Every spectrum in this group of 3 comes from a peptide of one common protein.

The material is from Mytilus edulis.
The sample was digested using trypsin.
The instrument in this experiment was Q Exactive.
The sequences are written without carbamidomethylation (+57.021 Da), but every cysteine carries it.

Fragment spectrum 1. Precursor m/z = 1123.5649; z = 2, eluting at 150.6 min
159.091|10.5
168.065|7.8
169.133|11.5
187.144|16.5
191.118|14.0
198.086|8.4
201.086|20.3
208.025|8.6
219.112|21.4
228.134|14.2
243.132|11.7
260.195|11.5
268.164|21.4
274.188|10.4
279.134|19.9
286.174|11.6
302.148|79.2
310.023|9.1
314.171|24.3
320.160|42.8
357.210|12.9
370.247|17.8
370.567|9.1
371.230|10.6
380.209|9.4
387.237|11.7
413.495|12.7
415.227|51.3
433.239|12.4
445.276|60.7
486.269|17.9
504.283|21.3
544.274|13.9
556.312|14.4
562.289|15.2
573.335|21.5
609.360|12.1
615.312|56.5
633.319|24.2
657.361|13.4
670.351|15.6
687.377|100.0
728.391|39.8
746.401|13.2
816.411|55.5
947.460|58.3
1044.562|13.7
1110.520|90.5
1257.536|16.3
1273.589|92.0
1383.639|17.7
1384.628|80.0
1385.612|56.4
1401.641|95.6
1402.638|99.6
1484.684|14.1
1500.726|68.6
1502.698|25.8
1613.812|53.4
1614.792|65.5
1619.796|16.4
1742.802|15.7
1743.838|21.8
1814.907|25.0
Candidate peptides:
1. FATLAELVQYYMENQGQLK | 99%
Labelled peaks:
a2: 191.118
internal-AE: 201.086
b2: 219.112
internal-VQ: 228.134
internal-EL: 243.132
y2: 260.195
internal-ATL-H2O: 268.164
internal-ATL: 286.174
b3-H2O: 302.148
internal-LAE: 314.171
b3: 320.160
internal-ATLA: 357.210
y3-H2O: 370.247
y3-NH3: 371.230
b4-H2O: 415.227
b4: 433.239
y4: 445.276
b5-H2O: 486.269
b5: 504.283
y5-NH3: 556.312
y5: 573.335
b6-H2O: 615.312
b6: 633.319
y6-NH3: 670.351
y6: 687.377
b7-H2O: 728.391
b7: 746.401
y7: 816.411
y8: 947.460
y9: 1110.520
y10: 1273.589
y11-H2O: 1383.639
y11-NH3: 1384.628
y11: 1401.641
y11 iso1: 1402.638
y12: 1500.726
y13: 1613.812

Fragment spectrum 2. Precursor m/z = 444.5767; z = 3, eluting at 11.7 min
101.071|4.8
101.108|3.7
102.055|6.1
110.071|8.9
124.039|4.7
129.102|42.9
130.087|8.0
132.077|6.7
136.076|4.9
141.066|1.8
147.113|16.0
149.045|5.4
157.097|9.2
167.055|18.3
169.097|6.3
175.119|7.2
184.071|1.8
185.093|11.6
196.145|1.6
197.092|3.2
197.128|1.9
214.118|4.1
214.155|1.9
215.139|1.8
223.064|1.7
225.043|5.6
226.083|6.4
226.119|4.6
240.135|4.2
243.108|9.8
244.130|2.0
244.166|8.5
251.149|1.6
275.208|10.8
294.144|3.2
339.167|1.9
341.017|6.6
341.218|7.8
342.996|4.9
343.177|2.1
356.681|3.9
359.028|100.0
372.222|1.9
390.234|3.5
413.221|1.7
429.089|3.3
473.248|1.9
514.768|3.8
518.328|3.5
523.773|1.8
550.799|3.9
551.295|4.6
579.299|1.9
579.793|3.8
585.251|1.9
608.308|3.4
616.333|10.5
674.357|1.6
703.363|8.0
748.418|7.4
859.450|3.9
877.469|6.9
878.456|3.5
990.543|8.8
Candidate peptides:
1. VNQLETEKDKK | 99%
Labelled peaks:
Q immonium: 101.071
K immonium: 101.108
E immonium: 102.055
y1-H2O: 129.102
y1-NH3: 130.087
y1: 147.113
b2-NH3: 197.092
b2: 214.118
y2: 275.208
y3-H2O: 372.222
y3: 390.234
y4: 518.328
y9-H2O++: 550.799
y9-NH3++: 551.295
y10-NH3++: 608.308
y6: 748.418
y7-H2O: 859.450
y7: 877.469
y8: 990.543

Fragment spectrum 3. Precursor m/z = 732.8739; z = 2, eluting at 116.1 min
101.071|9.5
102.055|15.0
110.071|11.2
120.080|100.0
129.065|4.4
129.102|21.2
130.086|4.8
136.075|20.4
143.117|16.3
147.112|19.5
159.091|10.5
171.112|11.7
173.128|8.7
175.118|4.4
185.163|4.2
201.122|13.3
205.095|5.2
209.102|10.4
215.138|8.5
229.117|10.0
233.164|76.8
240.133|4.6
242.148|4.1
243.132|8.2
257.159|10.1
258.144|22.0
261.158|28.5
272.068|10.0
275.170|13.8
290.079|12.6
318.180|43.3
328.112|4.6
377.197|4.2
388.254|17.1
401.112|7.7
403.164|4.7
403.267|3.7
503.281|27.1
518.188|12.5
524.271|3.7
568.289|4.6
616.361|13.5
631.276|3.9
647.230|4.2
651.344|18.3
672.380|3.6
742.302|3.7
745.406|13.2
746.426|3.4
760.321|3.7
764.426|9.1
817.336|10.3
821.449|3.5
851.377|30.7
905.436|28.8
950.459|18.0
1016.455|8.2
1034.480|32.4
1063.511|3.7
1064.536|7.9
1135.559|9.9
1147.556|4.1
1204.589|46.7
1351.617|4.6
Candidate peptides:
1. LFGLECEIDIQK | 99%
Labelled peaks:
Q immonium: 101.071
E immonium: 102.055
F immonium: 120.080
y1-H2O: 129.102
y1-NH3: 130.086
internal-GL-CO: 143.117
y1: 147.112
internal-GL: 171.112
internal-ID-CO: 201.122
internal-FG: 205.095
internal-LE-CO: 215.138
internal-ID: 229.117
a2: 233.164
internal-IQ: 242.148
internal-LE: 243.132
y2-H2O: 257.159
y2-NH3: 258.144
b2: 261.158
internal-EC-H2O: 272.068
y2: 275.170
internal-EC: 290.079
b3: 318.180
y3: 388.254
internal-LEC: 403.164
y4: 503.281
internal-CEID: 518.188
y5: 616.361
y6: 745.406
y7: 905.436
y8: 1034.480
y9: 1147.556
y10: 1204.589
Probably co-isolated: HATIIDIGENAIVPDDFTEK/3 at m/z 733.37, with b2 209.102, y4 524.271, b6 651.344, b7 764.426, b8 821.449, y7 851.377, b10 1064.536

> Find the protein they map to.
Tyrosine-protein phosphatase non-receptor type (MEDL_4107, A0A8S3PZ24).

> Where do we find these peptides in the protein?
FATLAELVQYYMENQGQLK (93-111), VNQLETEKDKK (244-254), LFGLECEIDIQK (545-556).

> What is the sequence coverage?
Of 660 residues, they cover 42 (6%).